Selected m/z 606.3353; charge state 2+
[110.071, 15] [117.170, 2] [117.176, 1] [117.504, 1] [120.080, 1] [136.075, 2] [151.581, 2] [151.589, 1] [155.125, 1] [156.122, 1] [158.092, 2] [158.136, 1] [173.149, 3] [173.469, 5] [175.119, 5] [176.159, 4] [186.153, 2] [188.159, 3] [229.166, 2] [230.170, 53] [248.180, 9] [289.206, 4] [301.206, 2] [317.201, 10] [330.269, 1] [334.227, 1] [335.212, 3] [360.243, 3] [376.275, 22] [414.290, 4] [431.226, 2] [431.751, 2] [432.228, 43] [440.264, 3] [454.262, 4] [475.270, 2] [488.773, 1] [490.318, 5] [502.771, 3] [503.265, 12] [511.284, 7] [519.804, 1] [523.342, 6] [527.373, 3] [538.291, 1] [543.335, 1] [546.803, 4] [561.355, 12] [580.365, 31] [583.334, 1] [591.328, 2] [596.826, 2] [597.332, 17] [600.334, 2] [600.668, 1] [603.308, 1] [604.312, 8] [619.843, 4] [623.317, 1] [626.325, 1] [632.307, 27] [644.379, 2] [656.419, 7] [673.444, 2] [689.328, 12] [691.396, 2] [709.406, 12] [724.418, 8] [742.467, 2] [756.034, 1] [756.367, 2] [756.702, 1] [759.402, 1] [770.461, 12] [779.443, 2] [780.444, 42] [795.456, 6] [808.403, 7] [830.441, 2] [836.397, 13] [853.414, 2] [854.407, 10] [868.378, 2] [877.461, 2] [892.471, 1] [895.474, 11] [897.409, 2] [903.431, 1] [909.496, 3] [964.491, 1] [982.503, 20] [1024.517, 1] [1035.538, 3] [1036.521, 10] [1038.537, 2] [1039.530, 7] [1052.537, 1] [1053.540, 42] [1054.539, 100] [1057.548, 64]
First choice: (+229.16)-SDAEGFK(+229.16) (0.99)
PTMs: a TMT 6/10/11-plex tag on the N-terminus and a TMT 6/10/11-plex tag on K7
Monoisotopic mass: 1210.6599 Da
Mass error: -3.2 ppm
Share of listed intensity explained: 42%
Bonds covered: 6 of 6
Source protein: Dehydrogenase FUB6 (CTHT_0049510, G0SBA4)
Location: 90-96
Neutral mass: 1210.656 Da
Order not fixed by the main ion series: none
Identified fragments:
| m/z | ion |
|---|---|
| 376.28 | y1+ |
| 523.34 | y2+ |
| 580.37 | y3+ |
| 709.41 | y4+ |
| 780.44 | y5+ |
| 895.47 | y6+ |
| 317.20 | b1+ |
| 432.23 | b2+ |
| 503.27 | b3+ |
| 632.31 | b4+ |
| 689.33 | b5+ |
| 836.40 | b6+ |
| 691.40 | y4-H2O+ |
| 877.46 | y6-H2O+ |
| 289.21 | a1+ |
| 475.27 | a3+ |
| 604.31 | a4+ |
| 808.40 | a6+ |
| 597.33 | precursor-H2O++ |
| 120.08 | immonium F |
| 230.17 | intact tag |

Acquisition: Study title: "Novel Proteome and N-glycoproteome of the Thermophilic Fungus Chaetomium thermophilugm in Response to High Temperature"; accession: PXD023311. Sampled organism(s): Thermochaetoides thermophila. Experimental condition: strain: CGMCC 3.17990; material: mycelium; medium: CCM medium; time: 3 days growth; temperature: 30, 50 and 55 °C mixed in one TMT set; fraction: 8. The protease used was trypsin. These are HCD spectra acquired on Q Exactive Plus.